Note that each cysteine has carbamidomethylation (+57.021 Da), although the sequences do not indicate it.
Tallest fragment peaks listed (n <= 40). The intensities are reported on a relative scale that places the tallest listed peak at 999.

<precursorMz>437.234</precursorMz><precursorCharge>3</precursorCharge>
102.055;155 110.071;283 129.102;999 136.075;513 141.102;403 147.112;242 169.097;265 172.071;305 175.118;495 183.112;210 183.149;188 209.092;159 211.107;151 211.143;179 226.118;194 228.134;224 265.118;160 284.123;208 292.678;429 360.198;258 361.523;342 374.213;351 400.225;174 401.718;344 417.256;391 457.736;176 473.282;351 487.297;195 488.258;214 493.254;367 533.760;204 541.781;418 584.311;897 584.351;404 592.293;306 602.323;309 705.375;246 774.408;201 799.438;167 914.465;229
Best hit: INPADSKPNTPR 99%
Modifications: none
Share of listed intensity explained: 31%
Bonds covered: 6 of 11
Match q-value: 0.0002
Measured neutral mass: 1308.680 Da
Order not shown by the fragments: I1-N2, S6-K7, P8-P11
Identified fragments: y1 +R 175.118; y5 584.311; y7 +SK 799.438; y7(2+) 400.225; y8 +D 914.465; y8(2+) 457.736; y9(2+) +A 493.254; y10(2+) +P 541.781; y10(3+) 361.523; b2 +IN 228.134; b2-17 211.107; int. PAD 284.123

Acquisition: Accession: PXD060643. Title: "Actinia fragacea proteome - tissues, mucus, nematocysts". In terms of species, the sample is from Actinia fragacea. Sample details: material: nematocysts; extract: SDT buffer protein extract, trypsin digest. The proteins had been digested by trypsin. The data come from Q Exactive HF.